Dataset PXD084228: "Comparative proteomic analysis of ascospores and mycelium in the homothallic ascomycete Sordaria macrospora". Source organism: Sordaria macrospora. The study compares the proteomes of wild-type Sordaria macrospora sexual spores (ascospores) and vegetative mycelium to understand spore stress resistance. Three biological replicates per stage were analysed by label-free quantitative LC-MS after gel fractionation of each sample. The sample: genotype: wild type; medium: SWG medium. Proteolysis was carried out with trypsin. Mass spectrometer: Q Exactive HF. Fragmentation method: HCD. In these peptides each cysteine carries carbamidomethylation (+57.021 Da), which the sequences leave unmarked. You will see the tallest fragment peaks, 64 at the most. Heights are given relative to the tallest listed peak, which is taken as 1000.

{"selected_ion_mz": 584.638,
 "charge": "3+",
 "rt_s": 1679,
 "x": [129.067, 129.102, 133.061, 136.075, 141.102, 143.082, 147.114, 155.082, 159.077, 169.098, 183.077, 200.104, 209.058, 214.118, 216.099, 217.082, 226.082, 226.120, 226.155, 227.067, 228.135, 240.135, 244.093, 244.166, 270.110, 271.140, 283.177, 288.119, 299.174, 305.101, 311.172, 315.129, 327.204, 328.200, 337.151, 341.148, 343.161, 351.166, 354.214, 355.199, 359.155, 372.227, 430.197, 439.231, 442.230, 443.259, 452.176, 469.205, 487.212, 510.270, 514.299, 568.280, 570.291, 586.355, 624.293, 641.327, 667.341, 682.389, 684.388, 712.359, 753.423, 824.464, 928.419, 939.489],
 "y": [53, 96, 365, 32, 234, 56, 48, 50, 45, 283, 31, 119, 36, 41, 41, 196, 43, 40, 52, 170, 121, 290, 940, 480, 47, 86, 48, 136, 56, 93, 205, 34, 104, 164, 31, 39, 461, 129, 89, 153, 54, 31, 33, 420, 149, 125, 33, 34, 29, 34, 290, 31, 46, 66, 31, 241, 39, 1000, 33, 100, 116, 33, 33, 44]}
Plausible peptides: {"DQVVQAATDAAPAAAQPK": "99%"}
Modifications: none
Elemental formula: C74H122N22O27
Calculated mass: 1750.8850 Da
Intensity explained: 83%
Bond coverage: 15 of 17
Protein: tRNA-binding domain-containing protein (SMACR_01042, A0A8S8ZTN3)
Position in protein: 176-193
Species: Sordaria macrospora
Observed mass: 1750.892 Da
Fragment annotation: y1-18 129.10, internal AP-28 141.10, internal AA 143.08, y1 147.11, internal AP 169.10, internal QA 200.10, internal AAA 214.12, a2 216.10, internal TD 217.08, b2-18 226.08, internal QP 226.12, y2-18 226.16, b2-17 227.07, internal QV 228.14, internal AAP 240.14, b2 244.09, y2 244.17, internal ATD-18 270.11, internal QAA 271.14, internal ATD 288.12, internal VQA 299.17, internal AAPA 311.17, internal QVV 327.20, b3 343.16, y3-18 354.21, y3-17 355.20, internal AATD 359.16, y3 372.23, internal PAAAQ 439.23, b4 442.23, y4 443.26, y5 514.30, b5 570.29, b6-17 624.29, b6 641.33, y7 682.39, b7 712.36, y8 753.42, y9 824.46, y10 939.49